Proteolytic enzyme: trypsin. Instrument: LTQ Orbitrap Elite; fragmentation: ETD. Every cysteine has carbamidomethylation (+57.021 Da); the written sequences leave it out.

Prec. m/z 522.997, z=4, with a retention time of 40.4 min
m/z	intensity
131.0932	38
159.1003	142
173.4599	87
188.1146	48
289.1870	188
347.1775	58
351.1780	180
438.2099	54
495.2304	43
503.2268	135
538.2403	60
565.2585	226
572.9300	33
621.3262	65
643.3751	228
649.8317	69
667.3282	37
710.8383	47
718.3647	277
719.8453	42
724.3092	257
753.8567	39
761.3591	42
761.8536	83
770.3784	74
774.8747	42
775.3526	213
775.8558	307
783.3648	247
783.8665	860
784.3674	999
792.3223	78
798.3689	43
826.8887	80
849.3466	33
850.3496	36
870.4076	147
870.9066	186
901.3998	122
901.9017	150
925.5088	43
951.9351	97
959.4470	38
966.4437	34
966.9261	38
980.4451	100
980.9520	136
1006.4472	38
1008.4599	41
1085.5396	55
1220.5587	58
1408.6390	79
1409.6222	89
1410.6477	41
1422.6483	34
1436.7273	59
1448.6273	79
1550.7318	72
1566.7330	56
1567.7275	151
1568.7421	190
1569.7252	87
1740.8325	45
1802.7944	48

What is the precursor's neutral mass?
Evaluating 4 × (m/z − 1.00728) gives 2087.959 Da.

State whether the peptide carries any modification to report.
No, nothing to report.

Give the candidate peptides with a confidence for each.
ATVTPGVQPGCRGHCGSYGK (99%)

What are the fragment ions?
131.0932 (z1), 188.1146 (z2), 351.1780 (z3), 438.2099 (z4), 495.2304 (z5), 792.3223 (z7), 849.3466 (z8), 503.2268 (z9++), 724.3092 (z13++), 901.3998 (z17++), 289.1870 (c3), 643.3751 (c7), 925.5088 (c10), 1085.5396 (c11), 621.3262 (c12++), 649.8317 (c13++), 718.3647 (c14++), 798.3689 (c15++), 826.8887 (c16++), 870.4076 (c17++), 951.9351 (c18++), 980.4451 (c19++), 850.3496 (z8+H), 1006.4472 (z9+H), 1802.7944 (z17+H), 870.9066 (c17++ isotope), 901.9017 (z17++ isotope), 980.9520 (c19++ isotope)